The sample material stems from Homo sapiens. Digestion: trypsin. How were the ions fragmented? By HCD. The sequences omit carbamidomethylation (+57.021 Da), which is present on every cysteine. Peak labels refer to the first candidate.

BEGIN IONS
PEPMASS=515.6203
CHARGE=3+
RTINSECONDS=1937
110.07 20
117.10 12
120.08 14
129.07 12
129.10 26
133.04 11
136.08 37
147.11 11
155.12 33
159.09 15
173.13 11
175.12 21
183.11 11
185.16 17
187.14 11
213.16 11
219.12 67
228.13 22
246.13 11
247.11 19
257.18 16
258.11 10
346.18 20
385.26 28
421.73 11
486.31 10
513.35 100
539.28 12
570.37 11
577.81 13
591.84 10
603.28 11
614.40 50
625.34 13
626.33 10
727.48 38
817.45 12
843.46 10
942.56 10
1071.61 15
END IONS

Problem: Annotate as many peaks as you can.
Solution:
* 147.11 = y1
* 513.35 = y4
* 257.18 = y4++
* 614.40 = y5
* 727.48 = y6
* 1071.61 = y9
* 247.11 = b2
* 346.18 = b3
* 603.28 = b5
* 129.10 = y1-H2O
* 183.11 = b2-CH4SO
* 539.28 = b5-CH4SO
* 219.12 = a2
* 228.13 = VQ internal
* 258.11 = QE internal

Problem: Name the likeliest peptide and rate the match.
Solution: M[+15.9949]VVQESQLTPLRK
Assignment confidence: high, 99%

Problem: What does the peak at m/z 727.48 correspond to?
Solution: The ion observed at m/z 727.48 is y6. It represents the last 6 residues (LTPLRK), charge 1+.